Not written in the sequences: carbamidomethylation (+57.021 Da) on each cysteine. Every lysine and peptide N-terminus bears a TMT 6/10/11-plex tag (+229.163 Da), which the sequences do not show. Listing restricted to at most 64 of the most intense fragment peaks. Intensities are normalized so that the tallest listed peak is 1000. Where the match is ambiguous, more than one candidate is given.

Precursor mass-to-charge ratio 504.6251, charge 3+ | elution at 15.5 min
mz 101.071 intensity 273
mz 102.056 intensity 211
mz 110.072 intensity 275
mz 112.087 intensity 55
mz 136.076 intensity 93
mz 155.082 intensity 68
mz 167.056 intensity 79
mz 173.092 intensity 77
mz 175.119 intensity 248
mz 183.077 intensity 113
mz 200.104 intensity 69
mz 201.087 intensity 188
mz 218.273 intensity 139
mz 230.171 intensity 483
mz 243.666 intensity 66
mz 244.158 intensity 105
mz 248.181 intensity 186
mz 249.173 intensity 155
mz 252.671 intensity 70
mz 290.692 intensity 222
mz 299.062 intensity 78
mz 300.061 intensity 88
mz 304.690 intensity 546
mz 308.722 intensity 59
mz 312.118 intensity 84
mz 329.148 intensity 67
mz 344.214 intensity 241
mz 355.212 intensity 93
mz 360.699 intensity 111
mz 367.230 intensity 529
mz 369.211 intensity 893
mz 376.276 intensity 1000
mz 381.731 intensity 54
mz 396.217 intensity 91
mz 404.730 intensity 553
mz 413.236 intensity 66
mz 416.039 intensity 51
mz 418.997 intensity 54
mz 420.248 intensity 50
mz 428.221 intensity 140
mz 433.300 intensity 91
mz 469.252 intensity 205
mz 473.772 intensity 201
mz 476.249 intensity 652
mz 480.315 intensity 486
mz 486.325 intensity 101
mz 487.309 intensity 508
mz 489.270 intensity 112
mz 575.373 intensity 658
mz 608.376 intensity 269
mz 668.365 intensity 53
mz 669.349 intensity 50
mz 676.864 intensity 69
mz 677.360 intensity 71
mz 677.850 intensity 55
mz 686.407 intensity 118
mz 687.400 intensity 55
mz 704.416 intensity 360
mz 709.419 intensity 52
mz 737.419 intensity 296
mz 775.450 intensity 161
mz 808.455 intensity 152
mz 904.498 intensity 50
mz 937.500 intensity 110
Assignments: 376.276 (y1) | 369.211 (b4++) | 575.373 (y3) | 404.730 (b5++) | 304.690 (b3++) | 367.230 (b1) | 487.309 (y2-NH3) | 480.315 (b2) | 230.171 (tag ion) | 704.416 (y4) | 737.419 (b4) | 110.072 (Imm-H) | 101.071 (Imm-Q) | 608.376 (b3) | 102.056 (Imm-E) | 469.252 (b6++) | 201.087 (EA internal) | 775.450 (y5) | 808.455 (b5) | 686.407 (y4-H2O) | 183.077 (EA-H2O internal) | 360.699 (b4-NH3++) | 937.500 (b6) | 244.158 (y2-NH3++) | 486.325 (y2-H2O) | 396.217 (b5-NH3++) | 173.092 (EA-CO internal) | 252.671 (y2++) | 200.104 (AQ internal) | 329.148 (QEA internal) | 709.419 (a4) | 904.498 (y6)
What it could be:
* HLQEAEAQK (confident)
PTMs: only the fixed ones
Molecular formula: C60[13C]8H112N16[15N]2O20
Precursor mass error: +1.7 ppm
Intensity explained: 71%
Bond coverage: 8 of 8
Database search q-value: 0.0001
Organism: Rattus norvegicus
Neutral mass: 1510.853 Da

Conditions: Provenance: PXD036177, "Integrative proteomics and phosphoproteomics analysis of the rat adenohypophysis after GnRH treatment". The sample is from Rattus norvegicus. Conditions of this sample: material: adenohypophysis; multiplexed conditions: negative control and GnRH (gonadorelin) treated. Proteins were subjected to digestion with trypsin. Instrument: Q Exactive HF (fragmentation by HCD).